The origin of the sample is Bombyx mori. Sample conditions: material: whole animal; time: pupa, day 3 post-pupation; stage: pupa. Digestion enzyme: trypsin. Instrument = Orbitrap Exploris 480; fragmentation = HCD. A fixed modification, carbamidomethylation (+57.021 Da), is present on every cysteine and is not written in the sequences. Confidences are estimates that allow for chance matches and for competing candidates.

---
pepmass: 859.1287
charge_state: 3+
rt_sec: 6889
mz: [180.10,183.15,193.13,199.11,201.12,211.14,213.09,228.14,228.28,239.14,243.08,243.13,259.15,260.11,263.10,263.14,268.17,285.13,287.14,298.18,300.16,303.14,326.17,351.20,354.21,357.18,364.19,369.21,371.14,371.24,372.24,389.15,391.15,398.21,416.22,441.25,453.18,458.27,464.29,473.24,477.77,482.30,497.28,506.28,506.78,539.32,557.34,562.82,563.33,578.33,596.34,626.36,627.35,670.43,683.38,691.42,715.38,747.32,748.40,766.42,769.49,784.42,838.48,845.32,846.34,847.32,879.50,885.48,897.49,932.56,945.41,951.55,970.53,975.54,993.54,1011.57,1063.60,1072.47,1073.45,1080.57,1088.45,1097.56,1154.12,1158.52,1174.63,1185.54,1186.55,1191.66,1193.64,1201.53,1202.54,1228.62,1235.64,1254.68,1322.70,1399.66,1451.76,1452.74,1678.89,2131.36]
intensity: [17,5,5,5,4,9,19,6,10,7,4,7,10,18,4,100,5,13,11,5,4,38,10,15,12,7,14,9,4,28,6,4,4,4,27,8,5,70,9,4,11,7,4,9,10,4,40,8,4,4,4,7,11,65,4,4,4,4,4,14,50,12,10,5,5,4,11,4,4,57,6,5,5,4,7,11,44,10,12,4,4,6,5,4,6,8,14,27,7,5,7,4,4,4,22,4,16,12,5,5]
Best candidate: [Acetyl]-LM[Oxidation]LPLGTIGGLEMQMYVIVSPVR
Probability: 0.80
Alternatives: none
Assignments: 183.15: internal LP-CO; 211.14: internal LP; 228.14: internal IGG; 239.14: b2-CH4SO+; 243.13: internal LE; 260.11: internal MQ; 263.14: internal YV; 268.17: internal PLG; 285.13: b2-H2O+; 300.16: internal GLE; 303.14: b2+; 354.21: y3-NH3+; 357.18: internal GGLE; 369.21: internal PLGT; 371.14: internal EMQ-H2O; 371.24: y3+; 389.15: internal EMQ; 391.15: internal MQM; 398.21: b3-H2O+; 416.22: b3+; 441.25: y4-NH3+; 458.27: y4+; 482.30: internal PLGTI; 539.32: internal PLGTIG; 557.34: y5+; 626.36: b5+; 670.43: y6+; 683.38: b6+; 766.42: b7-H2O+; 769.49: y7+; 784.42: b7+; 879.50: b8-H2O+; 932.56: y8+; 993.54: b10-H2O+; 1011.57: b10+; 1063.60: y9+; 1174.63: y10-NH3+; 1191.66: y10+; 1322.70: y11+; 1451.76: y12+; 1678.89: y15+